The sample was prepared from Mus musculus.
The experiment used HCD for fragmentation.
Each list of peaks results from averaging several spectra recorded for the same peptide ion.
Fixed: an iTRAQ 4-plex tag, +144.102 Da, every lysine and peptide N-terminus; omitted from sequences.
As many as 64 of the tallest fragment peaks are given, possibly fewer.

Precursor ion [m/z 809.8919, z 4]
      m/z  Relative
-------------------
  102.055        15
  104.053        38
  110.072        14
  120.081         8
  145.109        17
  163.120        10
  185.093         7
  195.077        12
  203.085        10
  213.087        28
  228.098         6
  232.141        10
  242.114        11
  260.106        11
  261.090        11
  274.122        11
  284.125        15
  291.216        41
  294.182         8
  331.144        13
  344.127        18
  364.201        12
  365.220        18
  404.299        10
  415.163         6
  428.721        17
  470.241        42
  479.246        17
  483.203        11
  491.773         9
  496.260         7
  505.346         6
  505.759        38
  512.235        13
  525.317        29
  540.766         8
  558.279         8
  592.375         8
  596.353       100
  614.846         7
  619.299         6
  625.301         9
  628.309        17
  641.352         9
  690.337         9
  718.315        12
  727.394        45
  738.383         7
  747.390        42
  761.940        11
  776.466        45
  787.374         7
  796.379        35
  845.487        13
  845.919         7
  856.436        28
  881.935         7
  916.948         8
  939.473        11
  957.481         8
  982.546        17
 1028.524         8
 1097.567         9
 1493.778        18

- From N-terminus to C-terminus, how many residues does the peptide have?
  Number of residues: 29.

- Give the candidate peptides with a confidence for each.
  SPPVAMETASTGMAAVPDALDHS(ph)PSSTLK
P(correct): 0.99
Not ruled out: none close

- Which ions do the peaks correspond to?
  596.35 b5 | 776.47 y6 | 727.39 b6 | 747.39 y13-H3PO4(2+) | 291.22 y1 | 104.05 immonium M | 796.38 y13(2+) | 525.32 b4 | 213.09 internal-PD | 856.44 b7 | 1493.78 y13-H3PO4 | 365.22 internal-PPVA | 145.11 tag ion | 982.55 y8-H3PO4 | 102.06 immonium E | 284.13 internal-PDA | 110.07 immonium H | 331.14 internal-GMAA | 512.24 internal-PDALD | 845.49 y7-H3PO4 | 260.11 internal-GMA | 939.47 b8-H2O | 261.09 internal-ME | 274.12 internal-MAA | 232.14 b1 | 203.09 internal-AM | 404.30 y2 | 690.34 y11(2+) | 625.30 internal-PPVAME | 491.77 y8-H3PO4(2+) | 641.35 y11-H3PO4(2+) | 540.77 y8(2+) | 294.18 internal-PPV | 916.95 y16(2+) | 592.38 y4 | 957.48 b8 | 1028.52 b9 | 496.26 internal-PPVAM | 787.37 y13-H2O(2+) | 845.92 y14(2+) | 185.09 internal-PS | 505.35 y3

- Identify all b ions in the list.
  b1, b4, b5, b6, b7, b8 and b9.

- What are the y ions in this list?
  y1, y2, y3, y4, y6, y8, y11, y13, y14 and y16.

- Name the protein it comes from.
  Reticulon-1 (Rtn1, Q8K0T0), residues 70 to 98.